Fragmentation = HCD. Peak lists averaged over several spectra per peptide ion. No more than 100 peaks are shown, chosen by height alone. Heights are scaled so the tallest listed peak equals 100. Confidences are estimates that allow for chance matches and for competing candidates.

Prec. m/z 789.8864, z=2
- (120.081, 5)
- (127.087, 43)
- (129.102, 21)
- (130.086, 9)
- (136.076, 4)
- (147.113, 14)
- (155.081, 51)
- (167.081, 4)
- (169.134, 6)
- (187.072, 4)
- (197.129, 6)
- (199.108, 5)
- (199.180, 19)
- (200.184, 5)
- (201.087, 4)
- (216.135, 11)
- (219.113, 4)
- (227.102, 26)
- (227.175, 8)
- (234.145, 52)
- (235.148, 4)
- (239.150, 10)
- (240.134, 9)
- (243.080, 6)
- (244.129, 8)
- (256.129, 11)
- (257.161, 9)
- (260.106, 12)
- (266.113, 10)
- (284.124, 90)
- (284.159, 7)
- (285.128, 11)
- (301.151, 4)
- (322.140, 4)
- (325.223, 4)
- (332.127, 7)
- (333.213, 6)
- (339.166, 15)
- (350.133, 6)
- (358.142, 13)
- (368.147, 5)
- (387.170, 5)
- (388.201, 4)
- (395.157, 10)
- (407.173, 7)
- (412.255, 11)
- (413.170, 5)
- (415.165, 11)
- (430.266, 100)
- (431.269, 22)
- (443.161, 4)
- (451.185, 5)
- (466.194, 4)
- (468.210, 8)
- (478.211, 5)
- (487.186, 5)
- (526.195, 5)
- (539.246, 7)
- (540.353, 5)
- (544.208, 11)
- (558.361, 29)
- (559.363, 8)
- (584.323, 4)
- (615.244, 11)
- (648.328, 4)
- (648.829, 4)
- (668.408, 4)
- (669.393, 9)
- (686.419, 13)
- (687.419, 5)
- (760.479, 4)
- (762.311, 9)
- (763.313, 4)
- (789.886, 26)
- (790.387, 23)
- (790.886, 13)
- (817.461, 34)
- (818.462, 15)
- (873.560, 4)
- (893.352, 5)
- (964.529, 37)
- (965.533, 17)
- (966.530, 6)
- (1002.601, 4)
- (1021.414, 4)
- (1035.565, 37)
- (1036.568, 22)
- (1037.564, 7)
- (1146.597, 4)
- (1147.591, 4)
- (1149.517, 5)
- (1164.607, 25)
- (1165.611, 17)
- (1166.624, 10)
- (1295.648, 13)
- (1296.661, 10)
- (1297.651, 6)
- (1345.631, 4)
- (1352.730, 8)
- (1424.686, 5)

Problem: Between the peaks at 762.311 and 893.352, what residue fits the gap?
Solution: The gap is 131.041, which matches methionine (M), residue mass 131.040.

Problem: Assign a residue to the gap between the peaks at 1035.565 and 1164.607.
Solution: Spacing 129.042 -> glutamate (E), residue mass 129.043.

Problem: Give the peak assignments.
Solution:
120.08,F immonium
127.09,a2
129.10,y1-H2O
130.09,y1-NH3
147.11,y1
155.08,b2
169.13,internal PV-CO
197.13,internal PV
199.11,internal PE-CO
201.09,internal EA
216.14,y2-H2O
219.11,internal AF
227.10,internal PE
234.15,y2
235.15,y2 M+1
256.13,a3
257.16,internal QK
260.11,internal MQ
266.11,b3-H2O
284.12,b3
284.16,internal PVS
285.13,b3 M+1
325.22,internal KPV
332.13,internal MEA
333.21,y3
358.14,internal PEM
387.17,a4
388.20,internal MQK
407.17,internal FMQ
412.26,y4-H2O
415.17,b4
430.27,y4
431.27,y4 M+1
478.21,internal AFMQ
487.19,internal PEME
526.20,b5-H2O
540.35,y5-H2O
544.21,b5
558.36,y5
559.36,y5 M+1
615.24,b6
648.33,y11++
648.83,y11++ M+1
668.41,y6-H2O
669.39,y6-NH3
686.42,y6
687.42,y6 M+1
762.31,b7
763.31,b7 M+1
789.89,p++
790.39,p++ M+1
790.89,p++ M+2
817.46,y7
818.46,y7 M+1
893.35,b8
964.53,y8
965.53,y8 M+1
966.53,y8 M+2
1021.41,b9
1035.57,y9
1036.57,y9 M+1
1037.56,y9 M+2
1146.60,y10-H2O
1147.59,y10-H2O M+1
1149.52,b10
1164.61,y10
1165.61,y10 M+1
1166.62,y10 M+2
1295.65,y11
1296.66,y11 M+1
1297.65,y11 M+2
1345.63,b12
1424.69,y12

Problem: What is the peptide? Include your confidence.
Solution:
- GPEMEAFMQKPVSK (confidence 0.99)

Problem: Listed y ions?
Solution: y1, y2, y3, y4, y5, y6, y7, y8, y9, y10, y11 and y12.

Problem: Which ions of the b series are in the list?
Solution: b2, b3, b4, b5, b6, b7, b8, b9, b10 and b12.

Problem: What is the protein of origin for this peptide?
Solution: High-affinity zinc uptake system protein ZnuA (znuA, P39172), residues 82 to 95.